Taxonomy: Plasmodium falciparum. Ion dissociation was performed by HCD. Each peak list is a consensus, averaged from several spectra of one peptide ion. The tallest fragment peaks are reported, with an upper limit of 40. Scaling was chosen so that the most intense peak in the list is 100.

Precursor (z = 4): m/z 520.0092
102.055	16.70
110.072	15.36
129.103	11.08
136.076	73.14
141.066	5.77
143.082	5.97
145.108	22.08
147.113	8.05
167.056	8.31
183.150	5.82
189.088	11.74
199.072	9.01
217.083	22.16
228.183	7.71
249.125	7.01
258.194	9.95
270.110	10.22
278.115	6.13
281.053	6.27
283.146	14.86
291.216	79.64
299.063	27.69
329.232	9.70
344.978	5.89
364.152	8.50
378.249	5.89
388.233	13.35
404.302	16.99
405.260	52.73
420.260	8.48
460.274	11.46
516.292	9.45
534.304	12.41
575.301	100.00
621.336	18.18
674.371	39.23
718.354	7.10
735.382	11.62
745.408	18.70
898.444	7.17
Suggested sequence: [iTRAQ4plex]-IAMDVAASEFYNSENK[iTRAQ4plex]
Certainty: 99%
Elemental formula: C85[13C]6H141N21[15N]2O30S
Cleavages seen: 12 of 15
Source protein: Enolase (ENO, Q8IJN7)
Residues: 250-265
Protein's organism: Plasmodium falciparum
Assigned peaks: 575.30 (b4+), 291.22 (y1+), 136.08 (immonium Y), 405.26 (y2+), 674.37 (b5+), 217.08 (SE internal), 145.11 (tag ion), 745.41 (b6+), 621.34 (y4+), 102.06 (immonium E), 388.23 (y2-NH3+), 534.30 (y3+), 189.09 (SE-CO internal), 735.38 (y5+), 460.27 (b3+), 258.19 (b1+), 329.23 (b2+), 516.29 (y3-H2O+), 199.07 (SE-H2O internal), 364.15 (SEF internal), 898.44 (y6+), 718.35 (y5-NH3+), 278.12 (YN internal), 143.08 (AA internal)